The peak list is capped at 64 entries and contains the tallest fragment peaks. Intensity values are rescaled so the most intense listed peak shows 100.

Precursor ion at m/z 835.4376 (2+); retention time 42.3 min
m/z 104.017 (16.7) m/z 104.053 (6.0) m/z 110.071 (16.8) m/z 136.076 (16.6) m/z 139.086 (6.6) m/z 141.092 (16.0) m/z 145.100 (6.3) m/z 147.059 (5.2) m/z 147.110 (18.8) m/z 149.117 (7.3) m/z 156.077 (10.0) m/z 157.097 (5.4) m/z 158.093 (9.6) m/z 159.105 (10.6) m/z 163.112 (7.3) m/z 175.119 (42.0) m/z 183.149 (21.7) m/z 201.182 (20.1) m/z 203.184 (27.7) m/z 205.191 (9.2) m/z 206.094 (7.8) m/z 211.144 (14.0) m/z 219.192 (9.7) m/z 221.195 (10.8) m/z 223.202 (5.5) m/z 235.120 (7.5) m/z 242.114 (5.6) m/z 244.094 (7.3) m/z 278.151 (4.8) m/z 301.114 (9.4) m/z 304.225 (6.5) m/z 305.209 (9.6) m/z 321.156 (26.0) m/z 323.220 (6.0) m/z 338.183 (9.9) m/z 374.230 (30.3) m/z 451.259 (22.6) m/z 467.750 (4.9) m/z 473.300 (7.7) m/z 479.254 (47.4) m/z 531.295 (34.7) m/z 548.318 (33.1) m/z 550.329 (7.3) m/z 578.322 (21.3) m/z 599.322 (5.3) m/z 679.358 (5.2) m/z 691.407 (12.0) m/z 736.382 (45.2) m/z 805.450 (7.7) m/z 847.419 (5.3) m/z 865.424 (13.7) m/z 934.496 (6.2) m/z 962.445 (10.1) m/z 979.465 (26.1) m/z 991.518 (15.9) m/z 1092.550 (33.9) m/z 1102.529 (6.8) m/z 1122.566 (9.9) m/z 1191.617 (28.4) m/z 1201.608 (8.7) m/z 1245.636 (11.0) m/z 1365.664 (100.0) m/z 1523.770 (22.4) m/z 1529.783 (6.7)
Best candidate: (+304.21)-C(+71.04)VLNEGMPIYR
Confidence: 0.90
Elemental formula: C66[13C]7H120N19[15N]O20S2
Error: -1.7 ppm
Intensity explained: 55%
Bonds covered: 10 of 10
Order not shown by the fragments: none
Ions assigned: 104.053 (imm(M)); 136.076 (imm(Y)); 158.093 (y1-NH3); 175.119 (y1); 183.149 (internal-PI-CO); 211.144 (internal-PI); 244.094 (internal-NE); 301.114 (internal-NEG); 321.156 (y2-NH3); 338.183 (y2); 451.259 (y3); 479.254 (b1); 531.295 (y4-NH3); 548.318 (y4); 550.329 (a2); 578.322 (b2); 679.358 (y5); 691.407 (b3); 736.382 (y6); 805.450 (b4); 847.419 (y7-H2O); 865.424 (y7); 934.496 (b5); 962.445 (y8-NH3); 979.465 (y8); 991.518 (b6); 1092.550 (y9); 1122.566 (b7); 1191.617 (y10); 1201.608 (b8-H2O)

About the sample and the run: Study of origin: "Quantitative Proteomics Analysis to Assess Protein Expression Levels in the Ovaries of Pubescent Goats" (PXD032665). The material is from Capra hircus. Conditions of this sample: strain: Anhui white goat; material: ovary; itraq mix: prepubertal and pubertal ovaries. Proteins were digested with trypsin. Acquisition was done on Q Exactive HF.